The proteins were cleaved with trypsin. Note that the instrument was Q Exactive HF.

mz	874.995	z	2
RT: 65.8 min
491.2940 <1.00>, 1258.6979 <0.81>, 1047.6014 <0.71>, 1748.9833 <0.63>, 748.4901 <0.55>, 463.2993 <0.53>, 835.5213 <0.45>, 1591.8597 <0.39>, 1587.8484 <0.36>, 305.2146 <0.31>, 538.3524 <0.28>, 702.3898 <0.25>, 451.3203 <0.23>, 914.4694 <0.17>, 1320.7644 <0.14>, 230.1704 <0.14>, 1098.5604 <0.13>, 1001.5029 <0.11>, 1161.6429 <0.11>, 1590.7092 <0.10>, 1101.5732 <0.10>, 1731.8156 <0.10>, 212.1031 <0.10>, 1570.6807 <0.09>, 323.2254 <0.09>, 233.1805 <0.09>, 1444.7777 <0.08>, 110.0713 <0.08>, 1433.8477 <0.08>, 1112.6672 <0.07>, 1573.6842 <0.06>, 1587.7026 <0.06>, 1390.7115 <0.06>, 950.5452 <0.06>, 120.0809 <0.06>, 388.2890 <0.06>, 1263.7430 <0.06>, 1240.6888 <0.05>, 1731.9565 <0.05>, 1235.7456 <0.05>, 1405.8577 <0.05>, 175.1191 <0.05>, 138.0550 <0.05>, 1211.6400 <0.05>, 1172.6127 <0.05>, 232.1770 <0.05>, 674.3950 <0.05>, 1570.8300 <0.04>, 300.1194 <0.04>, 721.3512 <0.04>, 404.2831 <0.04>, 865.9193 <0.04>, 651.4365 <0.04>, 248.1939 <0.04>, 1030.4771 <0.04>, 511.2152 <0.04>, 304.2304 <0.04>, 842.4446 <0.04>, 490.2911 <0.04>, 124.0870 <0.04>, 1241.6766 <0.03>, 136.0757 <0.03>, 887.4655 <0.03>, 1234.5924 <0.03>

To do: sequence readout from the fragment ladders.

The precursor, m/z 874.995 with charge state 2+, has neutral mass 1747.975 Da.

y series (read from the C-terminus; start 19.018, water plus a proton):
y1 451.3203: +432.3025 = K(+304.21)
y2 538.3524: +87.0321 = S
y3 651.4365: +113.0841 = L/I
y4 748.4901: +97.0536 = P
y5 835.5213: +87.0312 = S
y6 950.5452: +115.0239 = D
y7 1047.6014: +97.0562 = P
y8 1161.6429: +114.0415 = N
y9 1258.6979: +97.0550 = P
From the last y ion to the whole peptide (MH+): 490.28 = W with the terminal +304.21

b ions, from the N-terminus, starting at a proton (1.007):
b1 491.2940: +490.2867 = W with the terminal +304.21
b3 702.3898: +211.0958 = a gap, perhaps N + P
b5 914.4694: +212.0796 = a gap, perhaps D + P
b6 1001.5029: +87.0335 = S
b7 1098.5604: +97.0575 = P
b8 1211.6400: +113.0796 = L/I
The whole peptide (MH+ - H2O) lies 519.33 above the last b ion, matching a gap, perhaps K(+304.21) + S

Peptide: [TMTpro]-WPNPDSPISK[TMTpro] | calculated mass: 1747.975 Da. Caveat: nothing in these steps tells L from I.

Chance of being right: 0.99
Annotated peaks:
451.3203,y1
538.3524,y2
651.4365,y3
748.4901,y4
835.5213,y5
950.5452,y6
1047.6014,y7
1161.6429,y8
1258.6979,y9
491.2940,b1
702.3898,b3
914.4694,b5
1001.5029,b6
1098.5604,b7
1211.6400,b8
1240.6888,y9-H2O
1241.6766,y9-NH3
463.2993,a1
674.3950,a3
1748.9833,precursor
212.1031,internal PN
300.1194,internal PDS
511.2152,internal PNPDS
305.2146,whole tag